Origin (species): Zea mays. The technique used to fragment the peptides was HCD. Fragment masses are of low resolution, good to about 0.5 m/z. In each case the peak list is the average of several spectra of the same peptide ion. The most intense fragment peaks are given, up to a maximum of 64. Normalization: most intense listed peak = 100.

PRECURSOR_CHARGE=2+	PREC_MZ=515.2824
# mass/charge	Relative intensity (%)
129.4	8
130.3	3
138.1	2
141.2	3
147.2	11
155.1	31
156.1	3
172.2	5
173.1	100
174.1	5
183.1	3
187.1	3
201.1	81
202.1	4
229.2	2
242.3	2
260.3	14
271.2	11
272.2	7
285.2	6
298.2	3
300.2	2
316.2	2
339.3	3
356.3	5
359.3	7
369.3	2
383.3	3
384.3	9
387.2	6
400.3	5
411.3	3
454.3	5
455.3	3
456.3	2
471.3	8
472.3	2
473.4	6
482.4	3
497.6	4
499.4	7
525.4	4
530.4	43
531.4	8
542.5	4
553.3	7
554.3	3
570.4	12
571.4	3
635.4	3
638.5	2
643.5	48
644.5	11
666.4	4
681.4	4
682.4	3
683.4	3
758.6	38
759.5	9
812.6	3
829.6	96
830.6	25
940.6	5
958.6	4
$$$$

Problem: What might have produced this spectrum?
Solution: AEADLGNVLK
Reliability: 99%

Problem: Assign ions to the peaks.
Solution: 147.2 y1, 260.3 y2, 359.3 y3, 473.4 y4, 530.4 y5, 643.5 y6, 758.6 y7, 829.6 y8, 958.6 y9, 201.1 b2, 387.2 b4, 242.3 y2-H2O, 812.6 y8-NH3, 940.6 y9-H2O, 183.1 b2-H2O, 369.3 b4-H2O, 482.4 b5-H2O, 173.1 a2, 531.4 y5 iso1, 644.5 y6 iso1, 759.5 y7 iso1, 830.6 y8 iso1

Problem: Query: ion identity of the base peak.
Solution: The ion observed at m/z 173.1 is a2. It represents the first 2 residues (AE), charge 1+, minus CO.

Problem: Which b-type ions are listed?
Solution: b2 and b4.

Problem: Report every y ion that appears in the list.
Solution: y1, y2, y3, y4, y5, y6, y7, y8 and y9.

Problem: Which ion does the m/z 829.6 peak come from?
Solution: For m/z 829.6, the assignment is y8: the last 8 residues (ADLGNVLK), charge 1+.